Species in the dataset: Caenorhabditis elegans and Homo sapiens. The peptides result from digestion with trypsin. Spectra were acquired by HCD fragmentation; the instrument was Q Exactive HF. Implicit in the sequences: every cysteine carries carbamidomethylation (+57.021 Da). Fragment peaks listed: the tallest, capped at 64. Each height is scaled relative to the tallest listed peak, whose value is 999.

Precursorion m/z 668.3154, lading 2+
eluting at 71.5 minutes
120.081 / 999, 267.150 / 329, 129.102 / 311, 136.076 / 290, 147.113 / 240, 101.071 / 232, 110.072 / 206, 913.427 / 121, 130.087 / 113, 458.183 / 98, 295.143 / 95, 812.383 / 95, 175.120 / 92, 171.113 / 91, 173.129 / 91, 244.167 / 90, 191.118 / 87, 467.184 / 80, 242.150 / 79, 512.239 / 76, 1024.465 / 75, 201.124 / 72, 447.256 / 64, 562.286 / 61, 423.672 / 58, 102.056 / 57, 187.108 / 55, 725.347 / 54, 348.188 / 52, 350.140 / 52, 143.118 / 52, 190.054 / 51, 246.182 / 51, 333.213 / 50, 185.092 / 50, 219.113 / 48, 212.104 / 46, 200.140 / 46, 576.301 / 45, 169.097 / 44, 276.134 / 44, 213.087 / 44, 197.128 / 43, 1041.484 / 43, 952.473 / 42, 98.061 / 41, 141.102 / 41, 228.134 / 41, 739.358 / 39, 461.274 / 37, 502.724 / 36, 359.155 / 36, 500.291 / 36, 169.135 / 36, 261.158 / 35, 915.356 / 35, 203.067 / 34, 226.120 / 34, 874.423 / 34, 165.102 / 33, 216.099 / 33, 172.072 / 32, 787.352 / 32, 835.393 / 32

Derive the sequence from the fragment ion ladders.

The precursor at m/z 668.3154 with charge 2+ has a neutral mass of 1334.616 Da.

y ions: C-terminus first, starting mass water plus a proton (19.018):
y1 147.113: +128.095 = K
y2 246.182: +99.069 = V
y3 333.213: +87.031 = S
y4 447.256: +114.043 = N
y5 562.286: +115.030 = D
y6 725.347: +163.061 = Y
y7 812.383: +87.036 = S
y8 913.427: +101.044 = T
y9 1041.484: +128.057 = Q
What is left from the last y ion to MH+: 294.14 = a gap consistent with F + F

Result: <gap 294.14>QTSYDNSVK, incomplete where a mass is shown.

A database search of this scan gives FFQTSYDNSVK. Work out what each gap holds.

The gap of 294.14 is FF, calculated 294.137.
Whole peptide: calculated 1334.614 Da, measured 1334.616.

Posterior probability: 0.99
Peak identities: y(1) 147.113 | y(2) 246.182 | y(3) 333.213 | y(4) 447.256 | y(5) 562.286 | y(6) 725.347 | y(7) 812.383 | y(8) 913.427 | y(9) 1041.484 | b(2) 295.143 | y(1)-H2O 129.102 | y(1)-NH3 130.087 | y(9)-NH3 1024.465 | y(9)-H2O^2+ 512.239 | a(2) 267.150 | internal-SV-H2O 169.097 | internal-SV 187.108 | internal-FQ 276.134 | immonium Q 101.071 | immonium F 120.081 | immonium Y 136.076